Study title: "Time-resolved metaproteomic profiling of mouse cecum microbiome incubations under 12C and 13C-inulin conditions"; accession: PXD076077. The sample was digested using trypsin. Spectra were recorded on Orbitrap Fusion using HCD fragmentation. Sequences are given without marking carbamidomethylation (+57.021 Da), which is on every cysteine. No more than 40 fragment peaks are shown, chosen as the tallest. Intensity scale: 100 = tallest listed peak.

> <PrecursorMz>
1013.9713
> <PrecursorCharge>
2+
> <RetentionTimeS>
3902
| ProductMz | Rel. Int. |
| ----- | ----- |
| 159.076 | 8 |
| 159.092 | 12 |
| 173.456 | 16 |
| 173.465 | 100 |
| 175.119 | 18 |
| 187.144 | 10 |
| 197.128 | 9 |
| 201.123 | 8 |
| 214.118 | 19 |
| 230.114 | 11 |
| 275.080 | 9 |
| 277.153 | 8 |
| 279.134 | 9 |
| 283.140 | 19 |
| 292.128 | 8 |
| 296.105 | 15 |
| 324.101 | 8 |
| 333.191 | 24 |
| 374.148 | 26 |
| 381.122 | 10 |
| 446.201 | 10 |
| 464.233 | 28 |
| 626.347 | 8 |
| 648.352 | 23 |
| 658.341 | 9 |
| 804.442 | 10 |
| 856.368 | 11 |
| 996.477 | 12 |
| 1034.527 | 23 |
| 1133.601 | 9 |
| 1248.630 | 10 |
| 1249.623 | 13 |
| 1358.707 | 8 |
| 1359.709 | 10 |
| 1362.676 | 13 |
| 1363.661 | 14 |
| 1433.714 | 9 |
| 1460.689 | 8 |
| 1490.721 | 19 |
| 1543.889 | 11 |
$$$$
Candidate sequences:
  VNCYGANDVTEGVAIMWK (confidence 99%)
Precursor error: -0.4 ppm; Bonds covered: 12 of 17; Precursor neutral mass: 2025.928 Da; Order not fixed by the main ion series: V1-N2, T10-E11, G12-V13, A14-I15, W17-K18
Annotated peaks: imm(W) = 159.09 | b2 = 214.12 | internal YGA = 292.13 | y2 = 333.19 | b3 = 374.15 | internal CYG = 381.12 | y3 = 464.23 | y5 = 648.35 | y7 = 804.44 | y9 = 1034.53 | y10 = 1133.60 | y11 = 1248.63 | y11+i = 1249.62 | y12 = 1362.68 | y13 = 1433.71 | y14 = 1490.72